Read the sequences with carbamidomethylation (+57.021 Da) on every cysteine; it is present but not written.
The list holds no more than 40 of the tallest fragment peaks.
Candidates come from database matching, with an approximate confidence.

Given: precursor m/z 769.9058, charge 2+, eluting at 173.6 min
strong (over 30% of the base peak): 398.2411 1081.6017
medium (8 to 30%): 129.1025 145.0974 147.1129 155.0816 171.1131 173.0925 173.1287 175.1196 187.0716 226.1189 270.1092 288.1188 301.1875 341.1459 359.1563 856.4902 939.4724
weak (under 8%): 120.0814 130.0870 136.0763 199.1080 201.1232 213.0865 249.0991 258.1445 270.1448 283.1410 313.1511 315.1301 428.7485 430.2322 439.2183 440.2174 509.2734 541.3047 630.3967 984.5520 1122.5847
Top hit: GETAVPGAPEALSALR 99%
Mods: none; Mass error: -8.4 ppm; Intensity explained: 68%; Bonds covered: 8 of 15; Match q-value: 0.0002; Source protein: Glycerol-3-phosphate phosphatase (PGP, A0ABI7WIH8); Taxon: Felis catus; Order not fixed by the main ion series: G1-E2, G7-A8, P9-E10, A11-L15
Peak assignments: 145.10: TA-CO internal | 155.08: PG internal | 171.11: AV internal | 173.09: TA internal | 173.13: LS-CO internal | 175.12: y1 | 187.07: b2 | 201.12: LS internal | 226.12: PGA internal | 270.11: b3-H2O | 288.12: b3 | 341.15: b4-H2O | 359.16: b4 | 428.75: y8^2 | 440.22: b5-H2O | 541.30: y11^2 | 630.40: y6 | 856.49: y8 | 984.55: y10 | 1081.60: y11

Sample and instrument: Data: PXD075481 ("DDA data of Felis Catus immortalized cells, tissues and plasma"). Species of origin: Felis catus. Sample conditions: material: brain tissue; health: healthy. enzyme=trypsin. Fragment spectra were generated by HCD and measured on Q Exactive HF.